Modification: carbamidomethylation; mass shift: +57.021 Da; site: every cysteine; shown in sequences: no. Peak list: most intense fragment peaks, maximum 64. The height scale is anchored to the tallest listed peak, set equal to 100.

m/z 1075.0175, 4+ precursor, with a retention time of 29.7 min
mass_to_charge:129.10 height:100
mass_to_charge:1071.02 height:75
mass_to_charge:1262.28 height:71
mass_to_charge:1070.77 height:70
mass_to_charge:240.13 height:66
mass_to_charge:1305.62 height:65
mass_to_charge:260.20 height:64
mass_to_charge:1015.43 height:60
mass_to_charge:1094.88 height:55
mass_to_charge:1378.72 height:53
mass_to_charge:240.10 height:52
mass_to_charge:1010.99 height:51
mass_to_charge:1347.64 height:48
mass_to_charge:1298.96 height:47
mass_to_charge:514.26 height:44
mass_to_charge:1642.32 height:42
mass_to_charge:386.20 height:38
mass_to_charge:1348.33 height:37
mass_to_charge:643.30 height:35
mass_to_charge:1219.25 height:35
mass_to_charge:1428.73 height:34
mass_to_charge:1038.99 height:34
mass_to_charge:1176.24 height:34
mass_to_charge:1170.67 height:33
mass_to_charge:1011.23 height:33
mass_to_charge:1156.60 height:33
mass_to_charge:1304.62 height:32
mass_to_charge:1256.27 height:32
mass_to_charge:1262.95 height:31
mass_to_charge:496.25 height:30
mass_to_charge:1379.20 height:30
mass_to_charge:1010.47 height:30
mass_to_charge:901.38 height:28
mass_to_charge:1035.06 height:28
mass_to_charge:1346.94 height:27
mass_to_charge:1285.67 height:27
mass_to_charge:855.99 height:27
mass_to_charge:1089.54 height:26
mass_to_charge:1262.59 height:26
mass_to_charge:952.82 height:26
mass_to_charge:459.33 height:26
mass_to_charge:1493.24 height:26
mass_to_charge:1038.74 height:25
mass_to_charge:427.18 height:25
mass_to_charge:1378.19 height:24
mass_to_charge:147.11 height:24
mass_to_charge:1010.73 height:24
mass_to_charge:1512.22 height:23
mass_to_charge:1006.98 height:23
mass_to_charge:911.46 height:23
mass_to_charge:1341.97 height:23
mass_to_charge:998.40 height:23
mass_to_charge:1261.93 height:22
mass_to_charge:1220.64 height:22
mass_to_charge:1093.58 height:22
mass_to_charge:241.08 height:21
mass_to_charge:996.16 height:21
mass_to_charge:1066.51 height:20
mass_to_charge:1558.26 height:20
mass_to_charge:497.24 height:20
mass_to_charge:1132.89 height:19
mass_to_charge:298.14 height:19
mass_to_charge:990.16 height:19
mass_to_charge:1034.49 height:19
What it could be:
- [+42.0106]-SQKQEEENPAEETGEEKQDTQEKEGILPERAEEAKLK, 90%
Chemical formula: C178H290N50O73
Precursor error: -2.5 ppm
Share of listed intensity explained: 49%
Bonds covered: 15 of 36
From protein: Alpha-endosulfine (ENSA, O43768)
Protein positions: 2-38
Species: Homo sapiens
Neutral mass: 4296.041 Da
What each peak is: y1-H2O (129.10); parent-NH3 4+ isotope (1071.02); parent-NH3 4+ (1070.77); y2 (260.20); b8 (1015.43); y29 3+ (1094.88); b2-H2O (240.10); b4 (514.26); b3 (386.20); b5 (643.30); y25 2+ (1428.73); y20 2+ (1156.60); y34 3+ (1304.62); b4-H2O (496.25); b7 (901.38); y18 2+ (1035.06); y15 2+ (855.99); y25 3+ (952.82); y4 (459.33); y26 2+ (1493.24); PAEE internal (427.18); y24 2+ (1378.19); y1 (147.11); b8-NH3 (998.40); y33 3+ (1261.93); y21 2+ (1220.64); b2-NH3 (241.08); b4-NH3 (497.24); y30 3+ (1132.89); PAE internal (298.14)

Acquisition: This sample is of Homo sapiens origin. Recorded for this sample: clinical group: histologically normal; time: fetal; material: testis; extract: basic reversed-phase peptide fractionation; method: basic reversed-phase fractionation, LTQ Orbitrap Elite; fraction: 05. Digested with trypsin. Fragmentation type: HCD.